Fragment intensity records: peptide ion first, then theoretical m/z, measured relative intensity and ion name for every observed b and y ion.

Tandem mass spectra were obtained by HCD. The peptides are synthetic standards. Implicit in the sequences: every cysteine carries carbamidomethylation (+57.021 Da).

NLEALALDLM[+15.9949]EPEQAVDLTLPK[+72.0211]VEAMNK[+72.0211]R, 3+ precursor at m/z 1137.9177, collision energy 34
175.119 | 14% (y1)
228.134 | 20% (b2)
346.181 | 4% (y5^2)
357.177 | 11% (b3)
375.235 | 4% (y2)
428.214 | 17% (b4)
541.298 | 12% (b5)
608.821 | 13% (y9^2)
612.335 | 11% (b6)
620.318 | 7% (y4)
691.356 | 14% (y5)
725.419 | 4% (b7)
820.398 | 17% (y6)
840.446 | 3% (b8)
919.467 | 11% (y7)
1119.583 | 5% (y8)
1216.635 | 100% (y9)
1329.719 | 10% (y10)
1430.767 | 8% (y11)
1543.851 | 4% (y12)
1658.878 | 5% (y13)

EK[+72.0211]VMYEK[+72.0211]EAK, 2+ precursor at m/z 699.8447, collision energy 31
147.113 | 13% (y1)
218.150 | 14% (y2)
330.166 | 75% (b2)
347.193 | 18% (y3)
362.173 | 1% (b5^2)
420.211 | 2% (y6^2)
429.234 | 27% (b3)
485.731 | 1% (y7^2)
535.265 | 1% (y8^2)
547.309 | 30% (y4)
560.275 | 2% (b4)
591.273 | 1% (b8^2)
635.323 | 3% (y9^2)
676.351 | 37% (y5)
723.338 | 3% (b5)
839.415 | 78% (y6)
852.381 | 7% (b6)
970.455 | 100% (y7)
1052.497 | 1% (b7)
1069.523 | 75% (y8)
1252.577 | 1% (b9)
1269.640 | 1% (y9)

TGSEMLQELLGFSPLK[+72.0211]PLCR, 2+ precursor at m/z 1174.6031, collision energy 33
175.119 | 100% (y1)
375.151 | 36% (b4)
506.192 | 32% (b5)
619.276 | 43% (b6)
1246.661 | 85% (y10)

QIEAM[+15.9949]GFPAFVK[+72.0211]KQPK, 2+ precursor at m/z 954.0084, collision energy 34
147.113 | 21% (y1)
242.150 | 42% (b2)
244.166 | 100% (y2)
371.193 | 6% (b3)
372.224 | 14% (y3)
442.230 | 9% (b4)

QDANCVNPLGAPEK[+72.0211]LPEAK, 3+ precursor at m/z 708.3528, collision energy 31
147.113 | 16% (y1)
218.150 | 35% (y2)
244.093 | 23% (b2)
315.130 | 6% (b3)
347.193 | 5% (y3)
379.226 | 1% (y6^2)
429.173 | 11% (b4)
443.748 | 1% (y7^2)
444.245 | 100% (y4)
492.274 | 89% (y8^2)
527.793 | 3% (y9^2)
556.303 | 3% (y10^2)
557.329 | 17% (y5)
612.845 | 1% (y11^2)
661.372 | 10% (y12^2)
718.393 | 3% (y13^2)
757.445 | 22% (y6)
886.488 | 15% (y7)
888.933 | 1% (b16^2)
983.541 | 77% (y8)
988.973 | 1% (b18^2)
1054.578 | 8% (y9)
1069.473 | 1% (b10)
1111.599 | 69% (y10)
1224.683 | 4% (y11)
1321.736 | 4% (y12)
1435.779 | 1% (y13)

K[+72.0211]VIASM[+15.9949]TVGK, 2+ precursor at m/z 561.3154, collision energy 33
147.113 | 7% (y1)
204.134 | 17% (y2)
286.176 | 1% (b5^2)
300.192 | 56% (b2)
303.203 | 8% (y3)
404.250 | 11% (y4)
413.276 | 16% (b3)
484.313 | 2% (b4)
551.286 | 4% (y5)
571.345 | 1% (b5)
638.318 | 25% (y6)
709.355 | 49% (y7)
718.380 | 1% (b6)
819.428 | 1% (b7)
822.439 | 100% (y8)
921.507 | 16% (y9)
975.518 | 1% (b9)

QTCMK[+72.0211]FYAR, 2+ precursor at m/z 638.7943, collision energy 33
175.119 | 100% (y1)
230.114 | 12% (b2)
246.156 | 19% (y2)
409.219 | 42% (y3)
444.226 | 5% (y6^2)
551.738 | 6% (b8^2)
556.288 | 80% (y4)
756.404 | 71% (y5)
887.444 | 60% (y6)

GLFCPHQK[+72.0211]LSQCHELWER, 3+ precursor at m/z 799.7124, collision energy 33
171.113 | 52% (b2)
175.119 | 89% (y1)
304.162 | 29% (y2)
318.181 | 81% (b3)
435.217 | 43% (y6^2)
490.241 | 61% (y3)
520.753 | 5% (b8^2)
579.261 | 4% (y8^2)
603.325 | 89% (y4)
732.367 | 100% (y5)
869.426 | 93% (y6)
954.448 | 5% (b15^2)
1040.498 | 11% (b8)

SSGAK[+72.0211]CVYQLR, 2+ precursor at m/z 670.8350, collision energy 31
175.071 | 18% (b2)
175.119 | 100% (y1)
232.093 | 27% (b3)
288.203 | 21% (y2)
303.130 | 18% (b4)
416.262 | 32% (y3)
503.246 | 19% (b5)
519.774 | 3% (y7^2)
579.325 | 71% (y4)
583.803 | 9% (y9^2)
678.393 | 59% (y5)
838.424 | 2% (y6)
925.408 | 11% (b8)
1109.577 | 2% (y8)
1166.599 | 13% (y9)
1253.631 | 3% (y10)